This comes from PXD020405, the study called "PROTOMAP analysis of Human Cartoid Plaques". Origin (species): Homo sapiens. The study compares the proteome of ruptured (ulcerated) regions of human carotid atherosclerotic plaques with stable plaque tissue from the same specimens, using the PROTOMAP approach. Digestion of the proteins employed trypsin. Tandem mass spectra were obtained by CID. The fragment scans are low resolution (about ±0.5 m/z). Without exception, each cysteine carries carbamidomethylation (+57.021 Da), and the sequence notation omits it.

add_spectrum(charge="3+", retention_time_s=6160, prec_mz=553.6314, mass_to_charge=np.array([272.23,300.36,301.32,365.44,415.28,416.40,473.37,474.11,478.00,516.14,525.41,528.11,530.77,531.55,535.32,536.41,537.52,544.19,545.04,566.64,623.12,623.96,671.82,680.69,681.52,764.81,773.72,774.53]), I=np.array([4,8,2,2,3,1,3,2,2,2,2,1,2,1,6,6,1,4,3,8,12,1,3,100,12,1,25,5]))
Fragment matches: y5 (544.19); y9^2+ (473.37); y10^2+ (530.77); y12^2+ (623.12); y13^2+ (680.69); y14^2+ (773.72); y14^3+ (516.14); b3 (415.28); a2 (272.23); b3 isotope (416.40)
Top hit: IWDLADTDGKGILNK
Confidence: confident
Competing matches: none found
Modifications: none
Chemical formula: C74H119N19O24
Theoretical neutral mass: 1657.8675 Da
Protein match: Epidermal growth factor receptor substrate 15 (EPS15, P42566)